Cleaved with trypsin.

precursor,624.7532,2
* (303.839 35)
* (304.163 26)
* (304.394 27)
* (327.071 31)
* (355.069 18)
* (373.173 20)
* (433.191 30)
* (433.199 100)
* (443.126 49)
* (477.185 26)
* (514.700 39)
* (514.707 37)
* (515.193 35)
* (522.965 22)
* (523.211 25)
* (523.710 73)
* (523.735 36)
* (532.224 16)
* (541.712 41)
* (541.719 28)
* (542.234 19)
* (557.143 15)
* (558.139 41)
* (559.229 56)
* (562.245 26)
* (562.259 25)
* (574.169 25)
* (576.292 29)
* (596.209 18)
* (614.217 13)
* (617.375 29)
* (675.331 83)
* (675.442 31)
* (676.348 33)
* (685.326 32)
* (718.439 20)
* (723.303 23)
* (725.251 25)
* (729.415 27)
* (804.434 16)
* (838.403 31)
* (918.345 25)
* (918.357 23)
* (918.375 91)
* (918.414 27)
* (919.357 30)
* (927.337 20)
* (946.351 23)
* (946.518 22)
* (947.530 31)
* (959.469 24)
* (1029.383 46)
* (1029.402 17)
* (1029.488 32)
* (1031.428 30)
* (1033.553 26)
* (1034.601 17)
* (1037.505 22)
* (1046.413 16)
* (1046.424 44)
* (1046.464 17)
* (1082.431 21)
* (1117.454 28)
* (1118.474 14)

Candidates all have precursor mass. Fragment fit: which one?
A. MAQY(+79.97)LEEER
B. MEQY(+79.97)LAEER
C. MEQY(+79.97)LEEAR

A
Matched b and y ions stand at 10 for A, 4 for B and 2 for C.

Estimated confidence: firm
Explained peaks:
304.163: y2
433.199: y3
514.707: y7-H2O^2
515.193: y7-NH3^2
523.710: y7^2
557.143: b4-NH3
559.229: y8^2
562.245: y4
574.169: b4
614.217: QY(+79.97)LE internal
675.331: y5
918.357: y6
927.337: b7-H2O
1029.383: y7-NH3
1046.424: y7
1117.454: y8